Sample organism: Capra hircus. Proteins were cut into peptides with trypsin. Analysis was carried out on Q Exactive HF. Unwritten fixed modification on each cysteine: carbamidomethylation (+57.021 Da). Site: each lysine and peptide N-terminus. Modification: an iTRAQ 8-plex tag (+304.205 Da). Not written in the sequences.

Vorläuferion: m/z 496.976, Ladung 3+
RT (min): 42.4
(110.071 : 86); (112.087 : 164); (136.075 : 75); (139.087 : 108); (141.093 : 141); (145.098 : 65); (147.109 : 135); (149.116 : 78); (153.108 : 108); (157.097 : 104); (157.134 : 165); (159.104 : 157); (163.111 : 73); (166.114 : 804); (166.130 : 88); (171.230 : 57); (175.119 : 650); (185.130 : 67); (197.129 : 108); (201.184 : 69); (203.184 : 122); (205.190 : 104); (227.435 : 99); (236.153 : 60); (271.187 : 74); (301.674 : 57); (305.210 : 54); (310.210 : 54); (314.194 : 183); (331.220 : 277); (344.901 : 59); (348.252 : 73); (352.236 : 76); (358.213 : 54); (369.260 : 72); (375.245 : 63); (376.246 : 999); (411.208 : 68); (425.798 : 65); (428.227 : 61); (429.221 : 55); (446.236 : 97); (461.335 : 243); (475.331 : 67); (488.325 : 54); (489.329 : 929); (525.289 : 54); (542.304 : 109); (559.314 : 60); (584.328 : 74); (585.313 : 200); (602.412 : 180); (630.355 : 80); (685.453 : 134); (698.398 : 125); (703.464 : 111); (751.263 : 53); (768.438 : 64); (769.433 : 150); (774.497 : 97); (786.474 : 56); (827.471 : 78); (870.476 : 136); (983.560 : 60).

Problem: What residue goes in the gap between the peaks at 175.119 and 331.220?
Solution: Gap 156.101: arginine (R), residue mass 156.101.

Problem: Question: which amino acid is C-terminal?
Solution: Arginine (R).

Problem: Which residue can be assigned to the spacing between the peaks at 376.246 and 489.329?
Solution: Gap of 113.083 observed, consistent with residue mass 113.084 for leucine or isoleucine (L/I).

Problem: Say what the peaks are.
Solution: {"175.119": "y1 +R", "331.220": "y2 +R", "166.114": "y2(2+)", "301.674": "y5(2+) +GVD", "358.213": "y6(2+) +L", "786.474": "y7 +A", "376.246": "b1 +A", "489.329": "b2 +I", "602.412": "b3 +I", "703.464": "b4 +T", "774.497": "b5 +A", "314.194": "y2-17", "429.221": "y3-17", "584.328": "y5-18", "585.313": "y5-17", "698.398": "y6-17", "768.438": "y7-18", "769.433": "y7-17", "870.476": "y8-17", "983.560": "y9-17", "685.453": "b4-18", "348.252": "a1", "461.335": "a2", "157.097": "internal-GV", "157.134": "internal-AL-28", "185.130": "internal-AL", "428.227": "internal-GVDR", "112.087": "Imm-R-17", "305.210": "cleaved tag"}

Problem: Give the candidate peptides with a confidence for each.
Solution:
#1 AIITALGVDRR (prob. 99%)